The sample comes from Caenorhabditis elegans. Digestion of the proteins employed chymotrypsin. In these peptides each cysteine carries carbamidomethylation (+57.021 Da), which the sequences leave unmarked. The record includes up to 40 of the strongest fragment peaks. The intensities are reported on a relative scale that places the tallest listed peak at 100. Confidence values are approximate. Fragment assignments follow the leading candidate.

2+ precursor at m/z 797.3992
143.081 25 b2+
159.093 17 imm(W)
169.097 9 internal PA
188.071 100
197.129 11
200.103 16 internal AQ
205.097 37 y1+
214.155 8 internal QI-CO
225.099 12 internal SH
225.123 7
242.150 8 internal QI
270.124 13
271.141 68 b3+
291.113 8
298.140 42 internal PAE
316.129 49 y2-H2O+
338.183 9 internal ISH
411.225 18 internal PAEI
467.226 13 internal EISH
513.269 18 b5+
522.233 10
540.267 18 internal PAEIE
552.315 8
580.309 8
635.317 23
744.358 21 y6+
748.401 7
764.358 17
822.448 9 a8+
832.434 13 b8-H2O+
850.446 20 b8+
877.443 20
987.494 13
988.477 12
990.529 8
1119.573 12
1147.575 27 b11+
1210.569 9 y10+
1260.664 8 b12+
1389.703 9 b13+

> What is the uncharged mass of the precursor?
The neutral mass is 1592.784 Da, from (m/z − 1.00728) × 2.

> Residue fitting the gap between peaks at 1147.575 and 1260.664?
The gap comes to 113.089. The residue that fits is leucine or isoleucine (L/I), residue mass 113.084.

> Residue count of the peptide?
The peptide is 14 residues long.

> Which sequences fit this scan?
  AAQIEISHPAEIEW [very high]